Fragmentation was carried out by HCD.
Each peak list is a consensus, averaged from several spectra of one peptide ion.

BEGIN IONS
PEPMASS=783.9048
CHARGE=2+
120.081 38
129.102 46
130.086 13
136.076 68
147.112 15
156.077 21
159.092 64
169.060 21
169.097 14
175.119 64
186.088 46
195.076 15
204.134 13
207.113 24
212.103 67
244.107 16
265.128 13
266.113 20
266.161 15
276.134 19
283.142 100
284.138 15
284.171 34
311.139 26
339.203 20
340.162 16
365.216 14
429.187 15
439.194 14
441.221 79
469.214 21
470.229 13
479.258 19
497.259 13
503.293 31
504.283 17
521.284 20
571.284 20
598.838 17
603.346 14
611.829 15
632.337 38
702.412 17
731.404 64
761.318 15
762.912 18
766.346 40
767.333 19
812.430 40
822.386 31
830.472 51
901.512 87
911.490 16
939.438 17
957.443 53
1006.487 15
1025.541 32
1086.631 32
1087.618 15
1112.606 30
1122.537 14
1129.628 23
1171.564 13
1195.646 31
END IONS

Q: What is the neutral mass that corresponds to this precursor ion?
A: Result 1565.795 Da; calc: (m/z − 1.00728) × 2.

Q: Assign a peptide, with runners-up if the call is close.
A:
* GQWGLNVLQTADHK: near certain

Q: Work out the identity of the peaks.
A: 147.112 is y1 | 284.171 is y2 | 470.229 is y4 | 571.284 is y5 | 812.430 is y7 | 911.490 is y8 | 1025.541 is y9 | 1195.646 is y11 | 186.088 is b2 | 429.187 is b4 | 129.102 is y1-H2O | 130.086 is y1-NH3 | 266.161 is y2-H2O | 169.060 is b2-NH3 | 159.092 is immonium W